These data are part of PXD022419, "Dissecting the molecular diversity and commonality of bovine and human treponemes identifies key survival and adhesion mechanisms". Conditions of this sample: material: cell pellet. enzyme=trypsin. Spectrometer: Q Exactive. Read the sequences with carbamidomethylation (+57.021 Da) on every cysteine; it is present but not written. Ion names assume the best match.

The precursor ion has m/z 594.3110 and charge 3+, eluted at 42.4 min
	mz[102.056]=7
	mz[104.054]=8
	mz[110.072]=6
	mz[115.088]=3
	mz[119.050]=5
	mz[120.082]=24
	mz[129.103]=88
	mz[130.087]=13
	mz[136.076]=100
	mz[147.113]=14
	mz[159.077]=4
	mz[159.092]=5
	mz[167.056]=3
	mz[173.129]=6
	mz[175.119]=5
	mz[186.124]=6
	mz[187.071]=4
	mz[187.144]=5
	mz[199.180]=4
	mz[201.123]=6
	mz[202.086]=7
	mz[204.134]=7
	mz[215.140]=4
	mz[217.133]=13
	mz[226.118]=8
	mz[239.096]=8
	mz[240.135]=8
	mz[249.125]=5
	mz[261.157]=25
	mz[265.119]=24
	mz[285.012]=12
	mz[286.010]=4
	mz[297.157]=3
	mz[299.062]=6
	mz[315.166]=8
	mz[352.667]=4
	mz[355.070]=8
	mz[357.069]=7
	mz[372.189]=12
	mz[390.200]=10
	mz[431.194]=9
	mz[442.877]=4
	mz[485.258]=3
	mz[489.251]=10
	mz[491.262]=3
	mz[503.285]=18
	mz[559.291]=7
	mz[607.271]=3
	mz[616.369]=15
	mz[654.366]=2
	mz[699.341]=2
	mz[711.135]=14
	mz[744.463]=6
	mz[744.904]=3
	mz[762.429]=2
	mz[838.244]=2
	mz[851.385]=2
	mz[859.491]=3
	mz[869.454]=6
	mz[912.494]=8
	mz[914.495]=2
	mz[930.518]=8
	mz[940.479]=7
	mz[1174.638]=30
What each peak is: 102.056 immonium E; 120.082 immonium F; 129.103 y1-18; 130.087 y1-17; 136.076 immonium Y; 147.113 y1; 159.077 int(GE-28); 186.124 y2-18; 187.071 int(GE); 204.134 y2; 261.157 y3; 265.119 a2; 297.157 int(EKG-18); 315.166 int(EKG); 352.667 b6^2+; 372.189 y4-18; 390.200 y4; 431.194 int(GEPF); 503.285 y5; 559.291 int(PFADK); 607.271 b5; 616.369 y6; 744.463 y7; 744.904 y14^2+; 851.385 b7; 859.491 y8; 930.518 y9; 1174.638 y11
Candidate: YEKGEPFADKILEGGK
Conf.: 99%
PTMs: none
Calculated monoisotopic mass: 1779.9043 Da
Precursor error: +3.8 ppm
Intensity explained: 68%
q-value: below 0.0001
Protein match: Efflux RND transporter periplasmic adaptor subunit (FUT82_12195, A0A0B7GRZ7)
Location: 277-292
Observed mass: 1779.911 Da
Residues the ladder does not order: Y1-E2, K3-E5